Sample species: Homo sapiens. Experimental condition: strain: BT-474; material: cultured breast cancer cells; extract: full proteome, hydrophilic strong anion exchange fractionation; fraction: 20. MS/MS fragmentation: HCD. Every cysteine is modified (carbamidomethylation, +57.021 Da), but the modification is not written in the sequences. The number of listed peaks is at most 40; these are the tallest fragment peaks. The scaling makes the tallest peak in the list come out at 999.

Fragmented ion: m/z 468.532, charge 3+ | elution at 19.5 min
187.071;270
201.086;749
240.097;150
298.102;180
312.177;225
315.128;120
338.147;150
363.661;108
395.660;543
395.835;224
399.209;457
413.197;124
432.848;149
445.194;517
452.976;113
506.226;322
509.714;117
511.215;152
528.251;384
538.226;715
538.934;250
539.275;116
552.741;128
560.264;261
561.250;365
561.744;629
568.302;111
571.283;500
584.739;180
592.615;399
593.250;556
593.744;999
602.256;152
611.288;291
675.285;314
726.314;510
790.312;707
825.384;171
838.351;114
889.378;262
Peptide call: AEQGEVDM(+15.99)ESHR [firm]
Modified residues: oxidation on M8
Molecular formula: C54H86N18O24S
Explained intensity: 69%
Backbone bonds with an ion: 9 of 11
Species: Homo sapiens
Labelled peaks:
312.177 → y_2
399.209 → y_3
528.251 → y_4
675.285 → y_5
338.147 → y_5^2
790.312 → y_6
395.660 → y_6^2
889.378 → y_7
445.194 → y_7^2
509.714 → y_8^2
538.226 → y_9^2
602.256 → y_10^2
201.086 → b_2
611.288 → y_5-CH4SO
726.314 → y_6-CH4SO
363.661 → y_6-CH4SO^2
825.384 → y_7-CH4SO
413.197 → y_7-CH4SO^2
506.226 → y_9-CH4SO^2
593.250 → y_10-H2O^2
593.744 → y_10-NH3^2
187.071 → int(GE)
315.128 → int(EQG)